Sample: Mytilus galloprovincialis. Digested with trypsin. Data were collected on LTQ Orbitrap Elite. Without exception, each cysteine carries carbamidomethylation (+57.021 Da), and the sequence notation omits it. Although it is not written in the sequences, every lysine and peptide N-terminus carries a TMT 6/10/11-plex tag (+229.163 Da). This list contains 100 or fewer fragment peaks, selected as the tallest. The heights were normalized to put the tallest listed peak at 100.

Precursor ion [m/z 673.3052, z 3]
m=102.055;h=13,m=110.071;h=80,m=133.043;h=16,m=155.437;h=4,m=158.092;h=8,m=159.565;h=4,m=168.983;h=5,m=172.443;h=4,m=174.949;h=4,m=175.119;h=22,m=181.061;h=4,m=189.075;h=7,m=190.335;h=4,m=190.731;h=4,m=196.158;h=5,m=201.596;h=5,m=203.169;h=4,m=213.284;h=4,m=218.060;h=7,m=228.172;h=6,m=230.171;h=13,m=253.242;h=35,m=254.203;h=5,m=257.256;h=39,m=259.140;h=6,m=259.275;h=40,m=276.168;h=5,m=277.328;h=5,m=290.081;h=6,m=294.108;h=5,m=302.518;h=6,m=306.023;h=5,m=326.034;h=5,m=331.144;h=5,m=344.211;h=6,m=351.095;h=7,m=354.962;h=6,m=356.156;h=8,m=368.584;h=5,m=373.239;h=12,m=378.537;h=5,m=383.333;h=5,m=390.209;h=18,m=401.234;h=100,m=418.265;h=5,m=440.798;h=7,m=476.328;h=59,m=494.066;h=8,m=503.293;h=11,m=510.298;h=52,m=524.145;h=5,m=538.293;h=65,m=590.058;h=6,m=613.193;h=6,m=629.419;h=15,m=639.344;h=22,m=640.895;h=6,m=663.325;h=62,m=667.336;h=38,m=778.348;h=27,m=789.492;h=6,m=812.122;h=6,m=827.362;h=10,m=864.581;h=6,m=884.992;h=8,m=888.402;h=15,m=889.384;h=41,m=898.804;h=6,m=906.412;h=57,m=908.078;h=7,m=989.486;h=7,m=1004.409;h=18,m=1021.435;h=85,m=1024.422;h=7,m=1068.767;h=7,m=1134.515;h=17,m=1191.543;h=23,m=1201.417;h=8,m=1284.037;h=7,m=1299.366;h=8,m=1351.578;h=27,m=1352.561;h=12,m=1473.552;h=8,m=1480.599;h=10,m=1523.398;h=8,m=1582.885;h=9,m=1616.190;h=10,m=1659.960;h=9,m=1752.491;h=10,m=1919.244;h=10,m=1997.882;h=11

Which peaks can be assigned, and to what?
175.119 y1
276.168 y2
390.209 y3
503.293 y4
663.325 y5
778.348 y6
906.412 y7
1021.435 y8
1134.515 y9
1191.543 y10
1351.578 y11
344.211 b2
401.234 b3
538.293 b4
667.336 b5
827.362 b6
158.092 y1-NH3
259.140 y2-NH3
888.402 y7-H2O
889.384 y7-NH3
1004.409 y8-NH3
373.239 a3
510.298 a4
639.344 a5
218.060 internal CG
290.081 internal EC
331.144 internal CGI
102.055 imm. E
110.071 imm. H
133.043 imm. C(cam)
230.171 whole tag

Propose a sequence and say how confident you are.
* GGGHECGIDQDCINTR (confidence 0.99)

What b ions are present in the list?
b2, b3, b4, b5 and b6.

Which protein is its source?
Fibulin 1/2 (MGAL_10B085651, A0A8B6H7I9), residues 96 to 111.